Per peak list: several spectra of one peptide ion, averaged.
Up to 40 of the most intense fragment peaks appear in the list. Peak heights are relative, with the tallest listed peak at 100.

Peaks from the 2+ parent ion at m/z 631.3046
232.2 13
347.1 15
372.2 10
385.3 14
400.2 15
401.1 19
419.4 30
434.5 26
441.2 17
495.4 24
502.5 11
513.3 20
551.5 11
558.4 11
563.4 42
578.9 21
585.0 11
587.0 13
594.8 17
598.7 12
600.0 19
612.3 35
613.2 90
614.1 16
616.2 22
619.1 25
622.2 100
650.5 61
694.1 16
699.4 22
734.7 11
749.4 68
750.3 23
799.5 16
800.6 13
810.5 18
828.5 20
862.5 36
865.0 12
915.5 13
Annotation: y2 +GR 232.2, y3 +D 347.1, y5 +ES 563.4, y6 +S 650.5, y7 +V 749.4, y8 +I 862.5, b5 400.2, b6 +I 513.3, b7 +V 612.3, b8 +S 699.4, b9 +E 828.5, b10 +S 915.5, b6-H2O 495.4, b9-H2O 810.5, a5 372.2, precursor-H2O^2+ 622.2, y7 isotope 750.3
Match: GEAAAIVSESDGR - 0.99
Mods: none
Monoisotopic mass: 1260.5946 Da
Share of listed intensity explained: 54%
Bond coverage: 7 of 12

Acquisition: Derived from Schizosaccharomyces pombe. How were the ions fragmented? By CID. Fragments were measured at unit resolution, so match them within 0.5 m/z.